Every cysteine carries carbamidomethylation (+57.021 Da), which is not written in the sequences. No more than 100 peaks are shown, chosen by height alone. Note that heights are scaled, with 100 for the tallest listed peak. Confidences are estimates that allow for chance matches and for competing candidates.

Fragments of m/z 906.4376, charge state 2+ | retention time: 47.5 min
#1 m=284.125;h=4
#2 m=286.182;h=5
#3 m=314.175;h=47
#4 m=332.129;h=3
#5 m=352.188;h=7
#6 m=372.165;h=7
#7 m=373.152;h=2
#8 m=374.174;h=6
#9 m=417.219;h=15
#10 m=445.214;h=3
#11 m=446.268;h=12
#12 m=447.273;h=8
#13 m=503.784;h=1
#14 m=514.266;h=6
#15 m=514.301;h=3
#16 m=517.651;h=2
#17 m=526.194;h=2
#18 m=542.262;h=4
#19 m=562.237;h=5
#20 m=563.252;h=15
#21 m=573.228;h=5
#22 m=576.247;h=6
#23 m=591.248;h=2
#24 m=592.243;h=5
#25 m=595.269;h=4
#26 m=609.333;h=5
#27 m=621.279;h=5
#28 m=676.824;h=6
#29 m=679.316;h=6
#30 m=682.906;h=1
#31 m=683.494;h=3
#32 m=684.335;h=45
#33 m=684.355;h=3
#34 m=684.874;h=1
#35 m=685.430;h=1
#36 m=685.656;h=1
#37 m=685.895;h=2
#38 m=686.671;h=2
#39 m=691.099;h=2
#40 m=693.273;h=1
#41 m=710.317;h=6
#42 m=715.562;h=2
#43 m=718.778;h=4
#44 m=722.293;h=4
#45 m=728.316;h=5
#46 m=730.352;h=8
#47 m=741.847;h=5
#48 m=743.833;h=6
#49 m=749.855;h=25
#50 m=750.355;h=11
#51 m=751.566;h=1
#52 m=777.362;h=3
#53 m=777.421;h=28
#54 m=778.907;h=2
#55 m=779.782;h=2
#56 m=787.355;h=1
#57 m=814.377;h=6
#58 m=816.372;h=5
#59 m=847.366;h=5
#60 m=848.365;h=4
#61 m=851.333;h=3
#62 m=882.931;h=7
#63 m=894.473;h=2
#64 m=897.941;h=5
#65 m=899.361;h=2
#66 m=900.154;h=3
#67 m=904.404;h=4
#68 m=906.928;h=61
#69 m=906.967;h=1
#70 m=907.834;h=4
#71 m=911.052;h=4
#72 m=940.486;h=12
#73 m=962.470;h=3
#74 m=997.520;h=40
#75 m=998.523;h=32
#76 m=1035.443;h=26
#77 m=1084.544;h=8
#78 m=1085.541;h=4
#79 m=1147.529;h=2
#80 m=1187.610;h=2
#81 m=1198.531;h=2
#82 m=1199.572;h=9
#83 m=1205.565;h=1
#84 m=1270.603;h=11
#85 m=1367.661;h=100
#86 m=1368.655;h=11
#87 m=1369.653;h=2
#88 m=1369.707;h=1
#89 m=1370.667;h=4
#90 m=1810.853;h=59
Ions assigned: no assignments
Proposed peptide: unidentified

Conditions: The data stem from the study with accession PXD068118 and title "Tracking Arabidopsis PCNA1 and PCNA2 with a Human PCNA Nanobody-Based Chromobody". The sample derives from Arabidopsis thaliana. Proteolysis was carried out with trypsin. Measured on timsTOF Pro 2.